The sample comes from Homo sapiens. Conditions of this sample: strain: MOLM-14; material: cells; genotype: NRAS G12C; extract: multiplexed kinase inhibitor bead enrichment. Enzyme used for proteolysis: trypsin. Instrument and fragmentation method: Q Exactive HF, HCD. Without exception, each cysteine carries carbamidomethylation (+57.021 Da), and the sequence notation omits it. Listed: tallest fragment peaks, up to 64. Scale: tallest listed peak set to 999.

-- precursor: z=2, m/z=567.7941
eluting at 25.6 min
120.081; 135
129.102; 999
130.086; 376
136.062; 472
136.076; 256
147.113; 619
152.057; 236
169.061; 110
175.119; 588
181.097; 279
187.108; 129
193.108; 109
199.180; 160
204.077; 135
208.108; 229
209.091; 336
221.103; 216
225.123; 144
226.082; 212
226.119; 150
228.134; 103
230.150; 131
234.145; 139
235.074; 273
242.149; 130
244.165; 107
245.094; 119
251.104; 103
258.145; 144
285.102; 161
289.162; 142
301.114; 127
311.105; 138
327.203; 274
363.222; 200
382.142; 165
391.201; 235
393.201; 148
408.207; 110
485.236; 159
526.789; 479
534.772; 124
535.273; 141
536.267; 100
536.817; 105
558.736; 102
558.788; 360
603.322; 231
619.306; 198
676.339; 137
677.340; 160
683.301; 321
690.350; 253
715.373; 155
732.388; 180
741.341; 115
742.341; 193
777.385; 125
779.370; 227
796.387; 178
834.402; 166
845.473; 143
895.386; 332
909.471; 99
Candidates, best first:
  QPIIM(+15.99)QSSSK (almost certain)
Monoisotopic mass: 1133.5751 Da
Share of listed intensity explained: 33%
Protein: Serine/threonine-protein kinase LATS1 (LATS1, O95835)
Species: Homo sapiens
Peaks accounted for:
129.102 → y(1)-H2O
130.086 → y(1)-NH3
147.113 → y(1)
208.108 → b(2)-H2O
209.091 → b(2)-NH3
226.119 → b(2)
234.145 → y(2)
408.207 → y(4)
536.267 → y(5)
558.788 → parent-H2O++
619.306 → y(6)-CH4SO
683.301 → y(6)
732.388 → y(7)-CH4SO
796.387 → y(7)
845.473 → y(8)-CH4SO
909.471 → y(8)